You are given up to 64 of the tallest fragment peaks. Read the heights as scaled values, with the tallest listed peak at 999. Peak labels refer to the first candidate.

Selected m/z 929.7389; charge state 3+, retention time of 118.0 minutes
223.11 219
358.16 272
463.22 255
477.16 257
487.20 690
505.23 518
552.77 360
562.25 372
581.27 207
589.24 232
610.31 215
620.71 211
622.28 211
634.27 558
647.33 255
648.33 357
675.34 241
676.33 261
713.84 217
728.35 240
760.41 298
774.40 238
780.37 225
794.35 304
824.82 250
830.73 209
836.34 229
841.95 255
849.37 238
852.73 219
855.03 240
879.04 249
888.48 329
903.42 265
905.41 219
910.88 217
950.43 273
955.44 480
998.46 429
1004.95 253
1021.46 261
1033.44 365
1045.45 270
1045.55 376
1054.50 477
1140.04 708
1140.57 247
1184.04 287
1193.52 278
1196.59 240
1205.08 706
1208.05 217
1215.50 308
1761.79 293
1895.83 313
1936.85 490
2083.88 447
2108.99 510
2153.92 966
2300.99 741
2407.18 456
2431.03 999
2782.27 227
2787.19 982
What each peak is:
m/z 358.16: b3
m/z 487.20: b4
m/z 622.28: y10++
m/z 634.27: b5
m/z 836.34: b7
m/z 1033.44: y17-NH3++
m/z 2153.92: y18
m/z 2300.99: y19
m/z 2787.19: precursor
Candidate peptides:
1. DLEEFAMSYEESLKEESDSVFM(ox)R (strong)
PTMs: oxidation on M22
Precursor mass error: +0.4 ppm
Cleavages seen: 5 of 22
Measured neutral mass: 2786.195 Da

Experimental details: Sample source (organism): Escherichia coli. Tryptic digest of Escherichia coli proteins was fractionated by strong cation exchange (SCX) StageTips and measured on a trapped ion mobility instrument. The data serve to test a model that predicts peptide collision cross section (CCS) values. The sample: run type: fraction series; extract: tryptic digest, SCX StageTip fractionation; fraction: SCX fraction 1. Enzymatic digestion was performed using trypsin. Measured on timsTOF Pro.